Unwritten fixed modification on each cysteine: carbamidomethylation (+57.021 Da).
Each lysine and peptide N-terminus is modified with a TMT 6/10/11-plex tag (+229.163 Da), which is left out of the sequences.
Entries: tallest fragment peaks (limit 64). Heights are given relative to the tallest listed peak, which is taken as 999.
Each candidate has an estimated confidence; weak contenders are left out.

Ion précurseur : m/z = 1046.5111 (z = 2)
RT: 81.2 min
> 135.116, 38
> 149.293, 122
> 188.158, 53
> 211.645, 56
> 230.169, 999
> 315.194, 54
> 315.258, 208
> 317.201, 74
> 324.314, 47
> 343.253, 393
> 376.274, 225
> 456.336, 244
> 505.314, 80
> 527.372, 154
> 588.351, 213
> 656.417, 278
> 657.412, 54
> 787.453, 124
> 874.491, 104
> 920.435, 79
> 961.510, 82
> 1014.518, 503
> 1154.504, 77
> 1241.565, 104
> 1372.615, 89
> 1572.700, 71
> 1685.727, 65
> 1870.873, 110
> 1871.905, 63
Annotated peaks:
mz,ion
376.274,y1 +K
505.314,y2 +E
343.253,b1 +L
456.336,b2 +L
527.372,b3 +A
656.417,b4 +E
787.453,b5 +M
874.491,b6 +S
961.510,b7 +S
588.351,y3-CH4SO
920.435,y6-CH4SO
1241.565,y9-CH4SO
315.258,a1
230.169,tag ion
Assignment: LLAEMSSFCGDM(ox)EK
Estimated confidence: almost certain
PTMs: oxidation on M12
Formula: C83[13C]8H148N18[15N]2O29S3
Calculated mass: 2091.0092 Da
Precursor error: -0.8 ppm
Bond coverage: 9 of 13
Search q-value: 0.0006
Order not shown by the fragments: F8-M12

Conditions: Organisms in this study: Homo sapiens and Mus musculus. Protease used: trypsin. Ions fragmented via HCD.